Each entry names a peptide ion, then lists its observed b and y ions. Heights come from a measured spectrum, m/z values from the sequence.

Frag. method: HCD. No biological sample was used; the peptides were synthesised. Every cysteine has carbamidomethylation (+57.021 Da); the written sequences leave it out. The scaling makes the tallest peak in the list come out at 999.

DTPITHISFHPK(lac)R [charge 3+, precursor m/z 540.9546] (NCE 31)
175.119|999 y1+
217.082|269 b2+
375.235|795 y2+
378.711|18 y5++
422.227|51 y6++
472.288|355 y3+
478.769|122 y7++
528.266|55 b5+
547.299|149 y8++
575.288|28 b10++
597.823|377 y9++
609.347|68 y4+
654.365|150 y10++
702.891|182 y11++
756.415|70 y5+
778.409|31 b7+
843.447|158 y6+
956.531|21 y7+
1093.590|23 y8+

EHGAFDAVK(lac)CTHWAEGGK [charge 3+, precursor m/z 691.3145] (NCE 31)
131.081|25 y3++
147.113|323 y1+
198.087|25 b4++
204.134|157 y2+
261.156|530 y3+
267.109|999 b2+
324.130|162 b3+
390.198|226 y4+
392.690|97 y7++
395.167|125 b4+
414.188|34 b8++
443.214|72 y8++
461.235|349 y5+
514.246|33 b9++
542.236|59 b5+
647.315|429 y6+
657.263|50 b6+
728.300|146 b7+
784.374|158 y7+
827.368|124 b8+
841.873|13 b14++
874.907|17 y15++
885.421|201 y8+
903.417|101 y16++
934.905|10 b16++
971.947|2 y17++
1027.484|40 b9+
1245.568|4 y10+

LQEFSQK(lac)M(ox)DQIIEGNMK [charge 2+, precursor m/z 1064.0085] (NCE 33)
147.113|173 y1+
242.150|274 b2+
278.153|90 y2+
371.193|185 b3+
449.218|208 y4+
578.260|200 y5+
691.344|187 y6+
733.352|43 b6+
804.428|85 y7+
878.916|70 y14++
1007.466|70 y16++
1047.514|999 y9+
1195.530|58 b9+

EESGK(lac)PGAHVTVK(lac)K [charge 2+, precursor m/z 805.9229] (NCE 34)
147.113|78 y1+
259.092|69 b2+
346.124|20 b3+
347.229|200 y2+
403.146|8 b4+
446.297|45 y3+
456.269|7 y8++
504.795|199 y9++
547.345|154 y4+
603.262|47 b5+
604.854|23 y10++
633.364|10 y11++
646.413|71 y5+
676.880|45 y12++
741.402|8 y13++
783.472|83 y6+
828.373|9 b8+
854.509|27 y7+
911.531|64 y8+
965.432|35 b9+
1008.584|999 y9+
1064.501|28 b10+
1165.548|22 b11+
1208.700|22 y10+
1264.617|32 b12+
1265.721|26 y11+
1352.753|49 y12+
1464.733|17 b13+

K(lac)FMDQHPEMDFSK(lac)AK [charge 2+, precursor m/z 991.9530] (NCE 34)
147.113|390 y1+
218.150|608 y2+
348.192|715 b2+
418.266|288 y3+
479.232|530 b3+
505.298|223 y4+
594.259|297 b4+
652.366|367 y5+
722.318|173 b5+
767.393|324 y6+
859.377|608 b6+
1124.529|999 y9+

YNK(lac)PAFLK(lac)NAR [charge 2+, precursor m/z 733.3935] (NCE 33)
175.119|32 y1+
246.156|11 y2+
278.114|70 b2+
360.199|30 y3+
478.230|213 b3+
494.782|68 y8++
560.315|50 y4+
594.840|66 y9++
673.399|59 y5+
820.468|95 y6+
891.505|103 y7+
906.472|13 b7+
988.557|999 y8+
1106.588|6 b8+
1188.674|70 y9+
1302.716|4 y10+

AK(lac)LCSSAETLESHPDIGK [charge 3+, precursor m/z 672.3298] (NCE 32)
147.113|349 y1+
159.113|6 y3++
204.134|298 y2+
272.160|999 b2+
317.218|118 y3+
385.245|220 b3+
432.245|48 y4+
529.298|361 y5+
613.307|10 y11++
632.307|30 b5+
648.825|52 y12++
666.357|107 y6+
692.341|77 y13++
735.857|42 y14++
753.389|120 y7+
815.872|35 y15++
882.432|326 y8+
919.419|18 b8+
995.516|140 y9+
1096.563|152 y10+
1225.606|6 y11+
1296.643|6 y12+
1470.707|154 y14+

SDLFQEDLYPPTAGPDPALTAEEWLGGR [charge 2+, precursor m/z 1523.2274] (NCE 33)
175.119|228 y1+
316.150|318 b3+
588.325|263 y5+
967.984|462 y19++
1299.669|999 y12+
1568.770|280 y15+
1934.961|339 y19+